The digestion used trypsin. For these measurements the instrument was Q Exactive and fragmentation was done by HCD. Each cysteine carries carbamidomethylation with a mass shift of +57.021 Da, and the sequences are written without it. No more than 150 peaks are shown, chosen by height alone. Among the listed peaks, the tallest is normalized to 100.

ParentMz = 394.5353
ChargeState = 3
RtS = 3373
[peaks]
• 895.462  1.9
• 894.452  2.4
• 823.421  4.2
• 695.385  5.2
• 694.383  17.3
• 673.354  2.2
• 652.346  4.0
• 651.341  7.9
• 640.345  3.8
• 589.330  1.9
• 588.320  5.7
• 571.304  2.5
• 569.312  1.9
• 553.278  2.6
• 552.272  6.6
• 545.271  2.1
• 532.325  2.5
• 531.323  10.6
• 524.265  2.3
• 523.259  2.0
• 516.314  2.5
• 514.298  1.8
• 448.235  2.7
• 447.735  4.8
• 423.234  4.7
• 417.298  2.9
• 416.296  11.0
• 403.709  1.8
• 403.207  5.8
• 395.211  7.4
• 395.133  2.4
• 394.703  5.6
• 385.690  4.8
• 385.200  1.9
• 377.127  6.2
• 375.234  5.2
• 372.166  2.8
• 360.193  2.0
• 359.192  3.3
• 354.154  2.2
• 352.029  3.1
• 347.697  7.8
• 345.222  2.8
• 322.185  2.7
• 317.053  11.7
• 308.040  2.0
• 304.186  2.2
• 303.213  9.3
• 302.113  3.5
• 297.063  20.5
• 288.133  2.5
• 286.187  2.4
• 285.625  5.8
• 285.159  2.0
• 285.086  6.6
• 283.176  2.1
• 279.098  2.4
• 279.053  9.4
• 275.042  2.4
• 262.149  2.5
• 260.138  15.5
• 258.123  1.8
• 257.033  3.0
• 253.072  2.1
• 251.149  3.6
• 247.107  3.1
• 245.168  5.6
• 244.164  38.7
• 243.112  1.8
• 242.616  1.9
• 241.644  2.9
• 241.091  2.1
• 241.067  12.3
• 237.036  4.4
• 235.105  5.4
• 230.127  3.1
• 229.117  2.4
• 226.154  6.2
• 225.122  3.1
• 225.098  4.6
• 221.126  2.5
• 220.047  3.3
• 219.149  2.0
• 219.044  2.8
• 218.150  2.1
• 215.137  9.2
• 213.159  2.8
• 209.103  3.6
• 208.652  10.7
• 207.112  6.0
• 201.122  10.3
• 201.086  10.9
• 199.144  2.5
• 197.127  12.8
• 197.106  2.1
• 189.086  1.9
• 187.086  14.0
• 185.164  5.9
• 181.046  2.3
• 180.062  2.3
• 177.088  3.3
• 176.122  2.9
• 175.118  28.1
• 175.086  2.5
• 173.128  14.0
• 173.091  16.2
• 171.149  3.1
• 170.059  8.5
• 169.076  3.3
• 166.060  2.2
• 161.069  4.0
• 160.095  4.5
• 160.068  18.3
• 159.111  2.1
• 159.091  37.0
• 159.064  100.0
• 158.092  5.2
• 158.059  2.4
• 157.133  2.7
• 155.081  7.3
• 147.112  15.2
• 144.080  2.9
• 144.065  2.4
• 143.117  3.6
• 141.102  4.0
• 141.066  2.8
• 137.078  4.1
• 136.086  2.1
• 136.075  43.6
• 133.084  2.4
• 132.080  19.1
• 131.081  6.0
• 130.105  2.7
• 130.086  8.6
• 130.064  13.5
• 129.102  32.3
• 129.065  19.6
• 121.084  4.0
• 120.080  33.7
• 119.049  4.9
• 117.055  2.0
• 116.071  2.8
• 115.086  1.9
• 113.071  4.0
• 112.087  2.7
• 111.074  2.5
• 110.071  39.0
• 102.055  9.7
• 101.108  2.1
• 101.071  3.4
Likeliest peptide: TWAEYDLKR
Confidence: high, 98%
Mods: none
Calculated mass: 1180.5877 Da
Precursor mass error: -3.0 ppm
Cleavages seen: 7 of 8
Observed mass: 1180.584 Da
Residues whose order the peaks leave open: T1-W2
Fragment assignments:
- y1, 175.118
- y2, 303.213
- y3, 416.296
- y3²⁺, 208.652
- y4, 531.323
- y5, 694.383
- y5²⁺, 347.697
- y6, 823.421
- y7²⁺, 447.735
- b2, 288.133
- y1-NH3, 158.092
- y2-NH3, 286.187
- y4-NH3, 514.298
- y6-H2O²⁺, 403.207
- a2, 260.138
- immonium K, 101.108
- immonium E, 102.055
- immonium R-NH3, 112.087
- immonium Y, 136.075
- immonium W, 159.091
- immonium Y iso1, 137.078
- immonium W iso1, 160.095
- y1 iso1, 176.122
- y6-H2O²⁺ iso1, 403.709
- y3 iso1, 417.298
- y7²⁺ iso1, 448.235
- y4 iso1, 532.325
- y5 iso1, 695.385